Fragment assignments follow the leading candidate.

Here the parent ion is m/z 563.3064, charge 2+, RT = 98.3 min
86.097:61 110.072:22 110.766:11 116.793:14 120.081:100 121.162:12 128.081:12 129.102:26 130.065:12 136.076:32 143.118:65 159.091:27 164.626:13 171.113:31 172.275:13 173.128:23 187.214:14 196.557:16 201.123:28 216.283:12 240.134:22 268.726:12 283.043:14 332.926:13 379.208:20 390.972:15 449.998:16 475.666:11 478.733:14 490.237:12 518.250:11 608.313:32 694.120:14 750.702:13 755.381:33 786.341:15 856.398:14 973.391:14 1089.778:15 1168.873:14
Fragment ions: {"120.081": "imm F", "143.118": "a2", "86.097": "imm L/I", "755.381": "y6", "608.313": "y5", "171.113": "b2", "201.123": "int(SL)", "173.128": "int(SL-CO)", "240.134": "b3-H2O", "379.208": "y3", "490.237": "y4-NH3"}
Best candidate: AVSLFTQFGR (prob. 90%)
PTMs: none
Chemical formula: C52H80N14O14
Monoisotopic mass: 1124.5978 Da
Cleavages seen: 4 of 9
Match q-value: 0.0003
From protein: Transferrin receptor protein 1 (LOC115573414, A0A671UQF5)
Position in protein: 516-525
Species: Sparus aurata
Residues whose order the peaks leave open: A1-V2, S3-L4, T6-Q7, F8-R10

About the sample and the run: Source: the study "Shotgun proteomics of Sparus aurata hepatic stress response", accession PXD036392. The sample is from Sparus aurata. The sample: material: liver; trial: net handling; time: 45 days. Protease for the digest: trypsin. Instrument for these spectra: Q Exactive.